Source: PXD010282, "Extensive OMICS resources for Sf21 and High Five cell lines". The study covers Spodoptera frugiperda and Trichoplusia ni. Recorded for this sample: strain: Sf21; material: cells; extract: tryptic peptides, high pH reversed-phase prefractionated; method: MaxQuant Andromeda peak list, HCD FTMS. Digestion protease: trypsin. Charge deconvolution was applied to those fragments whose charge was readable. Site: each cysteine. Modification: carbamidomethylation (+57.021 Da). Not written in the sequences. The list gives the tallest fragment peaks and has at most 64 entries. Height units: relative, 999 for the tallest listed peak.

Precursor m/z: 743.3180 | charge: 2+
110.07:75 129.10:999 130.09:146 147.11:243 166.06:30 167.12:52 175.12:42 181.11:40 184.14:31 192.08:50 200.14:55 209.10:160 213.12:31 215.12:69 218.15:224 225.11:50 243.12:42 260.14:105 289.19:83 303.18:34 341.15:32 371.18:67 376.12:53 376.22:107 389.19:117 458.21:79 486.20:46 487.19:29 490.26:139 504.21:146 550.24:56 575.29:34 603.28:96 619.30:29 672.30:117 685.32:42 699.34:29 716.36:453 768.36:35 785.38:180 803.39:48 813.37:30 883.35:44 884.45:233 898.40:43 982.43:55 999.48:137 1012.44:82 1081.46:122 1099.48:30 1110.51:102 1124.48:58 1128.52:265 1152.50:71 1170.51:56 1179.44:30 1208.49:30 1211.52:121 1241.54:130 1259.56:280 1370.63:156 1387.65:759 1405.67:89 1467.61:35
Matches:
* KMEDVS(ph)PENSAAK (prob. 0.99)
PTMs: phosphorylation on S6 | Mass error: -0.3 ppm | Explained intensity: 67% | Backbone bonds with an ion: 11 of 12 | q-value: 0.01 | Order not shown by the fragments: K1-M2
Assigned peaks:
110.07 75 unassigned
129.10 999 y1-H2O+
130.09 146 y1-NH3+
147.11 243 y1+
166.06 30 unassigned
167.12 52 unassigned
175.12 42 unassigned
181.11 40 unassigned
184.14 31 unassigned
192.08 50 unassigned
200.14 55 y2-H2O+
209.10 160 unassigned
213.12 31 unassigned
215.12 69 unassigned
218.15 224 y2+
225.11 50 unassigned
243.12 42 b2-NH3+
260.14 105 b2+
289.19 83 y3+
303.18 34 unassigned
341.15 32 internal PEN
371.18 67 b3-H2O+
376.12 53 internal MED
376.22 107 y4+
389.19 117 b3+
458.21 79 unassigned
486.20 46 b4-H2O+
487.19 29 b4-NH3+
490.26 139 y5+
504.21 146 b4+
550.24 56 b10-H3PO4++
575.29 34 unassigned
603.28 96 b5+
619.30 29 y6+
672.30 117 b6-H3PO4+
685.32 42 unassigned
699.34 29 y7-NH3+
716.36 453 y7+
768.36 35 unassigned
785.38 180 y8-H3PO4+
803.39 48 unassigned
813.37 30 unassigned
883.35 44 y8+
884.45 233 y9-H3PO4+
898.40 43 b8-H3PO4+
982.43 55 y9+
999.48 137 y10-H3PO4+
1012.44 82 b9-H3PO4+
1081.46 122 unassigned
1099.48 30 b10-H3PO4+
1110.51 102 unassigned
1124.48 58 unassigned
1128.52 265 y11-H3PO4+
1152.50 71 unassigned
1170.51 56 b11-H3PO4+
1179.44 30 b10-H2O+
1208.49 30 y11-H2O+
1211.52 121 unassigned
1241.54 130 b12-H3PO4+
1259.56 280 y12-H3PO4+
1370.63 156 unassigned
1387.65 759 unassigned
1405.67 89 unassigned
1467.61 35 unassigned